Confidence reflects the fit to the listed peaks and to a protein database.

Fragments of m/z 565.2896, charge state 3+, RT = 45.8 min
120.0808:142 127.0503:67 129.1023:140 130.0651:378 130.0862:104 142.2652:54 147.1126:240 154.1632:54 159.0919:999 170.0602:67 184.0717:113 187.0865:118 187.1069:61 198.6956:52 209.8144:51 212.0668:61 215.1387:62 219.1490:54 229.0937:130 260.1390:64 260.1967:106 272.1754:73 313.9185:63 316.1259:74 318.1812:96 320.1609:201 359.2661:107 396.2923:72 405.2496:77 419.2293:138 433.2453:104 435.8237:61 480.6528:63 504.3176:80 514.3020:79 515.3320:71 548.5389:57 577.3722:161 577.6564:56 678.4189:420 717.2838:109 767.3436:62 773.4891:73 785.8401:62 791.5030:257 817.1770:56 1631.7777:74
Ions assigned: Imm-W at 159.09; y6 at 678.42; y7 at 791.50; y1 at 147.11; int(TAF) at 320.16; y5 at 577.37; Imm-F at 120.08; y1-H2O at 129.10; int(TAFV) at 419.23; b2 at 229.09; b7 at 717.28; y3 at 359.27; y2 at 260.20; y1-NH3 at 130.09; int(LTAF) at 433.25; int(AFV) at 318.18; b3 at 316.13; y7-H2O at 773.49; int(LT) at 215.14; b2-NH3 at 212.07
Putative IDs:
#1 (cam)-GNSEGNTWLTAFVLK	0.70
#2 other	0.30

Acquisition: Taxon: Homo sapiens. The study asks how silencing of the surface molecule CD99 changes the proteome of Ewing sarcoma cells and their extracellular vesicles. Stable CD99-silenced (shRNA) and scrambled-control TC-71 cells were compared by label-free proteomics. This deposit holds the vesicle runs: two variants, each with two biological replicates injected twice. Conditions of this sample: strain: TC-71; material: extracellular vesicles from cell culture medium; health: Ewing sarcoma; medium: IMDM with 10% vesicle-depleted fetal bovine serum; time: 24 h conditioning; extract: RIPA lysate, tryptic digest. Cleaved with trypsin. Recorded on Q Exactive.